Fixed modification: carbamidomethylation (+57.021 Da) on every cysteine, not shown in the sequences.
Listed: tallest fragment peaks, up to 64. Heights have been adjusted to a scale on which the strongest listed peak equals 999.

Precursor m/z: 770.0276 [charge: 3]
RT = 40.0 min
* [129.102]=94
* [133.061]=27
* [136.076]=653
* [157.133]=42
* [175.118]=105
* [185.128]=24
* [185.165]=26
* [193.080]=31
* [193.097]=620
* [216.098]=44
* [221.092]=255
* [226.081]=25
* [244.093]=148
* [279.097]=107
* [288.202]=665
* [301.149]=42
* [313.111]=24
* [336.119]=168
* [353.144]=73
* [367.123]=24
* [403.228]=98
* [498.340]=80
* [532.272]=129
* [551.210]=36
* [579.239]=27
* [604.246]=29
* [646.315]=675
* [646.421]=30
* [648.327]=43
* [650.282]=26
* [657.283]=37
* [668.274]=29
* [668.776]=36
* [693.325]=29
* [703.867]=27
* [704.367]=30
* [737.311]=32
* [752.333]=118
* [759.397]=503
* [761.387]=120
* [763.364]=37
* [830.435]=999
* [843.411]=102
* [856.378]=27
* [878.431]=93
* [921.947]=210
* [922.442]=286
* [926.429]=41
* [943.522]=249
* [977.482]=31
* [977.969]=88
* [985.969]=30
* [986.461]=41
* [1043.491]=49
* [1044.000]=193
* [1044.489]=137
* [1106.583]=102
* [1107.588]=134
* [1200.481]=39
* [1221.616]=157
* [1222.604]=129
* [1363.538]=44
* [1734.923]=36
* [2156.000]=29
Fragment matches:
immonium Y 136.076
internal IA-CO 157.133
y(1) 175.118
internal IA 185.128
internal NE-CO 216.098
internal NE-H2O 226.081
internal NE 244.093
internal YD 279.097
y(2) 288.202
internal DGK 301.149
internal YDG 336.119
y(3) 403.228
y(4) 532.272
y(5) 646.315
y(12)++ 703.867
y(12)++ 13C 704.367
y(6) 759.397
y(13)++ 761.387
y(7) 830.435
y(15)++ 878.431
y(8) 943.522
y(9) 1106.583
y(9) 13C 1107.588
y(10) 1221.616
Best hit: YNQFAYDGKDYIALNEDLR
Match probability: 90%
Precursor error: -8.6 ppm
Matched intensity: 62%
Precursor neutral mass: 2307.061 Da

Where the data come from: Sample source (organism): Homo sapiens. Ion dissociation was performed by HCD.